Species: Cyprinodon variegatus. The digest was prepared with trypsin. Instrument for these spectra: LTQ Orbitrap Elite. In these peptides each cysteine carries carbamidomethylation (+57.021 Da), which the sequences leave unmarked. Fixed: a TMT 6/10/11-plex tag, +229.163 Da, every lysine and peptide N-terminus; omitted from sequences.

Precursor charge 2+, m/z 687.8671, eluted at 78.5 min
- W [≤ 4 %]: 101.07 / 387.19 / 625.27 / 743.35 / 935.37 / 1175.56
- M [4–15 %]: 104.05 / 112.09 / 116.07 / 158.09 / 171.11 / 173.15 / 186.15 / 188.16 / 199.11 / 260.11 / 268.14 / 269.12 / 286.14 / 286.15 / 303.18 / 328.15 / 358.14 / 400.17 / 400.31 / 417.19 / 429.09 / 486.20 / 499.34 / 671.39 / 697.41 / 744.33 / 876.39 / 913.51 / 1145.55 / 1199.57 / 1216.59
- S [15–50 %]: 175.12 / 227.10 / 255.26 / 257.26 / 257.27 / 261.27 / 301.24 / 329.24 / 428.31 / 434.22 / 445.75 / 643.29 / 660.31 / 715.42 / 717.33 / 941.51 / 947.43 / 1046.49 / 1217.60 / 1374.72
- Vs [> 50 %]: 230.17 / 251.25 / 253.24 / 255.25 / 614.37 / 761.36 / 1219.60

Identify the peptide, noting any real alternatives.
1) VVADTPEMQR (high)

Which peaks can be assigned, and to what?
101.07 (imm(Q)), 104.05 (imm(M)), 112.09 (imm(R-NH3)), 158.09 (y1-NH3), 175.12 (y1), 230.17 (cleaved tag), 286.14 (int VAD), 286.15 (y2-NH3), 301.24 (a1), 303.18 (y2), 328.15 (int TPE), 329.24 (b1), 358.14 (int PEM), 387.19 (int VADT), 400.31 (a2), 417.19 (y3-NH3), 428.31 (b2), 434.22 (y3), 486.20 (int PEMQ), 499.34 (b3), 614.37 (b4), 643.29 (y5-NH3), 660.31 (y5), 697.41 (b5-H2O), 715.42 (b5), 743.35 (y6-H2O), 744.33 (y6-NH3), 761.36 (y6), 876.39 (y7), 941.51 (b7), 947.43 (y8), 1046.49 (y9), 1374.72 (p)

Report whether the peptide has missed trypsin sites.
None were missed.